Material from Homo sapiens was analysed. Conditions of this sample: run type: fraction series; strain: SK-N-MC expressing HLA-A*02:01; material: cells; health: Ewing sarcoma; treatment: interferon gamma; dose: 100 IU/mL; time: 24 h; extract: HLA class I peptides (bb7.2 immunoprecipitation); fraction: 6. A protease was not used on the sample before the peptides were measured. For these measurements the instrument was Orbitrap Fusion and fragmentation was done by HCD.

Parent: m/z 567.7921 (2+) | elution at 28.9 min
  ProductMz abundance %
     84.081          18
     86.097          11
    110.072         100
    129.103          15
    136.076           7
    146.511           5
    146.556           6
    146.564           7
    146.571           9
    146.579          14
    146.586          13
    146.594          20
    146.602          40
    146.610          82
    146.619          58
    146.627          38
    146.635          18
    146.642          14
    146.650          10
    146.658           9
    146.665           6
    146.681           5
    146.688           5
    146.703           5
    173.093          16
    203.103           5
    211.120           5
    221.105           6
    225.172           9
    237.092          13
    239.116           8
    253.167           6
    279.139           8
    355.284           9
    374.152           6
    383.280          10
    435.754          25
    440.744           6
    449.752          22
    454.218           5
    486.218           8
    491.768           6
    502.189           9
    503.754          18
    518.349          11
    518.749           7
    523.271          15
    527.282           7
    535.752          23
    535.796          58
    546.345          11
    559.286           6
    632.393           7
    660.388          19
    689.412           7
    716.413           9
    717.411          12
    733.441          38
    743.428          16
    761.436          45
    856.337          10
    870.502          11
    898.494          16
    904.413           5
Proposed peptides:
* RLIYNTHM[+15.9949]A, probability 99%
Molecular formula: C49H79N15O14S
Calculated mass: 1133.5652 Da
Matched intensity: 44%
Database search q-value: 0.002
Protein match: Cytoskeleton-associated protein 5 (CKAP5, Q14008)
Precursor neutral mass: 1133.570 Da
Order taken from the database: R1-I3
Peak assignments:
237.092,y2 +M[+15.9949]A
374.152,y3 +H
383.280,b3 +RLI
546.345,b4 +Y
660.388,b5 +N
761.436,b6 +T
898.494,b7 +H
449.752,b7^2+
523.271,b8^2+ +M[+15.9949]
173.093,y2-CH4SO
253.167,b2-NH3
743.428,b6-H2O
440.744,b7-H2O^2+
355.284,a3
518.349,a4
632.393,a5
733.441,a6
870.502,a7
535.796,p-CH4SO^2+
559.286,p-NH3^2+
86.097,imm(L/I)
110.072,imm(H)
136.076,imm(Y)